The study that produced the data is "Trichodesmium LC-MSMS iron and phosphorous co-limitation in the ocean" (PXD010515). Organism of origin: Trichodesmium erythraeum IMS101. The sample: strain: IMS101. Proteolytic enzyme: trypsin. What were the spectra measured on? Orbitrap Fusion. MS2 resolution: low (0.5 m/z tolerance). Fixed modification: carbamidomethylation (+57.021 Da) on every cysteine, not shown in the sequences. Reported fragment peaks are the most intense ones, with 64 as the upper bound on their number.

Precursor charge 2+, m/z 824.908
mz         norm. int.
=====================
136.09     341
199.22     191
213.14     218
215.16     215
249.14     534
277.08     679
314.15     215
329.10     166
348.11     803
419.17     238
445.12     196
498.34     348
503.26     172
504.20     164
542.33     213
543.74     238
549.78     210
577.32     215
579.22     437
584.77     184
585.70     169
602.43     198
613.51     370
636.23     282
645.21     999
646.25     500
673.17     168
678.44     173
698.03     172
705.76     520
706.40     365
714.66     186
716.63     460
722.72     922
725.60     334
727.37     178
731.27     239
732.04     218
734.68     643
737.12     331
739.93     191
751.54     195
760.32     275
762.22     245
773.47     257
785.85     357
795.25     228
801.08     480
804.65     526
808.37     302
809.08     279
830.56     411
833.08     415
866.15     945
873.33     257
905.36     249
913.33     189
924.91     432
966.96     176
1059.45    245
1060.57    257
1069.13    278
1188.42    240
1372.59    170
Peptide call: IYAIEADLDPENTGK
Confidence in the match: 99%
PTMs: none
Chemical formula: C72H113N17O27
Monoisotopic mass: 1647.7992 Da
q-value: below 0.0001
Protein: Helicase-like (Tery_4276, Q10WV1)
Taxon: Trichodesmium erythraeum
Neutral mass: 1647.801 Da
Fragment ions: y4 = 419.17, y6 = 645.21, y7 = 760.32, y8 = 873.33, y10 = 1059.45, y11 = 1188.42, y13 = 1372.59, b2 = 277.08, b3 = 348.11, a2 = 249.14, immonium Y = 136.09, y6 isotope = 646.25